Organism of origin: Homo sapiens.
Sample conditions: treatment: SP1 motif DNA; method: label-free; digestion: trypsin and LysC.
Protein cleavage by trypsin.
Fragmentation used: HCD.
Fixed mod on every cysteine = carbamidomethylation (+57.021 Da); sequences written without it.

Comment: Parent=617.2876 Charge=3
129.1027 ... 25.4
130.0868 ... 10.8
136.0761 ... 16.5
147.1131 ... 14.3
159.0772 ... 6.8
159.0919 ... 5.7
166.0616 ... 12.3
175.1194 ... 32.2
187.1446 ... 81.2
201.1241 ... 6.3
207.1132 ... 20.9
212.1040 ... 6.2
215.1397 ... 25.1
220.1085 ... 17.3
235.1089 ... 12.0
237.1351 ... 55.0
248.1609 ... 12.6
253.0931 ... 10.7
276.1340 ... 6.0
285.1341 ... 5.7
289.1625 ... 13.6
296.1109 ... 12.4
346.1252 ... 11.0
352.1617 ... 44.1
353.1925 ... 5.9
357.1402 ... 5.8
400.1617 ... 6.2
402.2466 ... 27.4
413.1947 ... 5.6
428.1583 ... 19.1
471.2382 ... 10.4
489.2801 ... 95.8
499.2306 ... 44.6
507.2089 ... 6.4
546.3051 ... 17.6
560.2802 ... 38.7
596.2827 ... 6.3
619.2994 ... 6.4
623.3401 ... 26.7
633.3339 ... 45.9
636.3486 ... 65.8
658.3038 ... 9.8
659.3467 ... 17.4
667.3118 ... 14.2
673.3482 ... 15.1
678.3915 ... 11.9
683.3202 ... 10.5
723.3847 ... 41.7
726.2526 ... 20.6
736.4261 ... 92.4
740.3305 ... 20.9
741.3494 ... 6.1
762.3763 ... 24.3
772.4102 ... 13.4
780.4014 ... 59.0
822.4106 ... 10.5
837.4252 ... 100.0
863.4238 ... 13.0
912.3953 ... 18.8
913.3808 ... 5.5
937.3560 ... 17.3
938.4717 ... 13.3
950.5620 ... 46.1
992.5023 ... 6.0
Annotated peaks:
175.1194  y1 +R
289.1625  y2 +N
402.2466  y3 +L
489.2801  y4 +S
636.3486  y5 +F
723.3847  y6 +S
780.4014  y7 +G
837.4252  y8 +G
938.4717  y9 +T
237.1351  b2 +VH
352.1617  b3 +D
499.2306  b4 +F
596.2827  b5 +P
683.3202  b6 +S
740.3305  b7 +G
912.3953  b9 +N(+0.98)G
353.1925  y6-H2O^2
667.3118  y14-H2O^2
471.2382  a4
159.0772  int. GT
201.1241  int. SL
207.1132  int. SF-CO
235.1089  int. SF
253.0931  int. HD
357.1402  int. PSGN(+0.98)
400.1617  int. HDF
Peptide: VHDFPSGN(+0.98)GTGGSFSLNR, 99%
Modifications: deamidation on N8 | Elemental formula: C79H116N24O28 | Theoretical neutral mass: 1848.8391 Da | Intensity explained: 50% | Cleavages seen: 15 of 17 | Source protein: E3 ubiquitin-protein ligase TRIP12 (TRIP12, Q14669) | Order not fixed by the main ion series: V1-H2, N8-G9